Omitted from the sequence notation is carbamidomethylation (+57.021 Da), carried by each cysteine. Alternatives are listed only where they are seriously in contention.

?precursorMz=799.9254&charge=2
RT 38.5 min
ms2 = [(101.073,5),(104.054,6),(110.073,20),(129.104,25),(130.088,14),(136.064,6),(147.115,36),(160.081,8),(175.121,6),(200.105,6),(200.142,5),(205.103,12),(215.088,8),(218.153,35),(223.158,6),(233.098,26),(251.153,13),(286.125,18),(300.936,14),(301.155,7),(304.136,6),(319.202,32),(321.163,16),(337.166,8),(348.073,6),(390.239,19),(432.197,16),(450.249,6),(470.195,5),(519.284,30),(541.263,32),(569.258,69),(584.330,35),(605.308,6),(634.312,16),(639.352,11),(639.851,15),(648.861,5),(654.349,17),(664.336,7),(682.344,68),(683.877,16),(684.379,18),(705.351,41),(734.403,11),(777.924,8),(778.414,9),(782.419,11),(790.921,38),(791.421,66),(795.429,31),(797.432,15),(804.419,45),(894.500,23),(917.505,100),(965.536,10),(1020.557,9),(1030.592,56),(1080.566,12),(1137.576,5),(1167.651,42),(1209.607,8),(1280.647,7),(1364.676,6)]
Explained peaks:
| m/z | ion |
|---|---|
| 147.115 | y1 +K |
| 218.153 | y2 +A |
| 319.202 | y3 +T |
| 390.239 | y4 +A |
| 519.284 | y5 +E |
| 634.312 | y6 +D |
| 705.351 | y7 +A |
| 804.419 | y8 +V |
| 917.505 | y9 +L |
| 1030.592 | y10 +I |
| 1167.651 | y11 +H |
| 584.330 | y11²⁺ |
| 683.877 | y13²⁺ +AQ |
| 734.403 | y14²⁺ +T |
| 233.098 | b2 +MT |
| 304.136 | b3 +A |
| 432.197 | b4 +Q |
| 569.258 | b5 +H |
| 682.344 | b6 +I |
| 795.429 | b7 +L |
| 894.500 | b8 +V |
| 965.536 | b9 +A |
| 1080.566 | b10 +D |
| 1209.607 | b11 +E |
| 605.308 | b11²⁺ |
| 1280.647 | b12 +A |
| 129.104 | y1-H2O |
| 130.088 | y1-NH3 |
| 200.142 | y2-H2O |
| 450.249 | y9-H2O²⁺ |
| 639.352 | y12-H2O²⁺ |
| 639.851 | y12-NH3²⁺ |
| 215.088 | b2-H2O |
| 286.125 | b3-H2O |
| 664.336 | b6-H2O |
| 1364.676 | b13-NH3 |
| 205.103 | a2 |
| 541.263 | a5 |
| 654.349 | a6 |
| 790.921 | parent-H2O²⁺ |
| 200.105 | AQ internal |
| 223.158 | HI-CO internal |
| 251.153 | HI internal |
| 301.155 | TAQ internal |
| 337.166 | AQH internal |
| 101.073 | imm(Q) |
| 104.054 | imm(M) |
| 110.073 | imm(H) |
| 684.379 | y13²⁺ M+1 |
| 791.421 | parent-H2O²⁺ M+1 |
Interpretation: MTAQHILVADEATAK
Match probability: 99%
Lower-ranked matches: none in contention
Calculated monoisotopic mass: 1597.8134 Da
Explained intensity: 90%
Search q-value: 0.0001
Species: Carnobacterium maltaromaticum
Neutral mass: 1597.836 Da

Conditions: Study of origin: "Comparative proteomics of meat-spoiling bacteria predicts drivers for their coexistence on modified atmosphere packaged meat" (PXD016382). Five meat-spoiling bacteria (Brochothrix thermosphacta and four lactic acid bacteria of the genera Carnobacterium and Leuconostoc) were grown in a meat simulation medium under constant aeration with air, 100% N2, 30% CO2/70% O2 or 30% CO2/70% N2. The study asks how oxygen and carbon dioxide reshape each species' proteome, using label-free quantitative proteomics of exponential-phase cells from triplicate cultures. The proteins had been digested by trypsin. Measured on Q Exactive HF-X (HCD).